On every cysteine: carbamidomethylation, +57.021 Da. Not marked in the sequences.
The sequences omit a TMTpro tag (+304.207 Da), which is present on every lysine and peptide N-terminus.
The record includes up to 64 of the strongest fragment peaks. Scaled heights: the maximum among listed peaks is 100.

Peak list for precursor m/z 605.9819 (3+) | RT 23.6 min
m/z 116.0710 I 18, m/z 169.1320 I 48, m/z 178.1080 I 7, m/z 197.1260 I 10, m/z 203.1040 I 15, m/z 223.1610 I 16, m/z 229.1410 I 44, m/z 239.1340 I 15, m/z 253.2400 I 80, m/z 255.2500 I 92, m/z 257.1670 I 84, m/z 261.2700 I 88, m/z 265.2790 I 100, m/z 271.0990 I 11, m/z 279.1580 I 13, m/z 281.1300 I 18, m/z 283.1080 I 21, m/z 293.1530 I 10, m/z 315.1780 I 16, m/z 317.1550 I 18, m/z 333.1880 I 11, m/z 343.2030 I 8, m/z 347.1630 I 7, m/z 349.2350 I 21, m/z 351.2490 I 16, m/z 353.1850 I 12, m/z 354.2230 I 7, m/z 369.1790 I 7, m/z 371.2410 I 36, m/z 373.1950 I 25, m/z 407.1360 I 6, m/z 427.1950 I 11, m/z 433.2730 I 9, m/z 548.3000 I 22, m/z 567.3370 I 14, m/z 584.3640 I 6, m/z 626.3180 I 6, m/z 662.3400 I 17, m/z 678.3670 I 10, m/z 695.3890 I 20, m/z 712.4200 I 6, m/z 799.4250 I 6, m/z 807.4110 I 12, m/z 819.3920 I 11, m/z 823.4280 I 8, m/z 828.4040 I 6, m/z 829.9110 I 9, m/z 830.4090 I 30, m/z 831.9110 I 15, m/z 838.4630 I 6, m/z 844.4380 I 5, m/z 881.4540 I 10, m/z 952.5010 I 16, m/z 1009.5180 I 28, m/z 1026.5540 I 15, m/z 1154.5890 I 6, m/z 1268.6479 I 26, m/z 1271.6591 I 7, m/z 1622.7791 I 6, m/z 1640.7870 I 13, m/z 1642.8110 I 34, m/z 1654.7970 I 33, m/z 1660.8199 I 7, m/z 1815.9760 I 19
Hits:
- GADNQGAGEQGRPVR - 0.99
Modified residues: only the fixed ones | Precursor mass error: -3.8 ppm | Intensity explained: 18% | Stretches of unproven order: G1-A2, G6-E9, G11-R12, P13-R15
Fragment annotation: y3 at 371.2410 | b2 at 433.2730 | b3 at 548.3000 | y5-17 at 567.3370 | y5 at 584.3640 | y12-17^2 at 626.3180 | b4 at 662.3400 | y6-17 at 695.3890 | y6 at 712.4200 | y8-17 at 881.4540 | y9-17 at 952.5010 | y10-17 at 1009.5180 | y10 at 1026.5540 | y11 at 1154.5890 | y12 at 1268.6479

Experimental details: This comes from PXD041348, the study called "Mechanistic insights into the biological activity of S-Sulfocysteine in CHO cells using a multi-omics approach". Sample source (organism): Cricetulus griseus. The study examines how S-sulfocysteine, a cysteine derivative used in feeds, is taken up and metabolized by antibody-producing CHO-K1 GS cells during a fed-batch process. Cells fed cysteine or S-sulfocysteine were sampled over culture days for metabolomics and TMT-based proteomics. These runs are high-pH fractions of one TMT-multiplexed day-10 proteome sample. Recorded for this sample: run type: fraction series; strain: CHO-K1 GS; material: cells; extract: tryptic peptides, high pH reversed-phase fraction; fraction: fraction 1. Proteolytic enzyme: trypsin. Recorded on timsTOF Pro.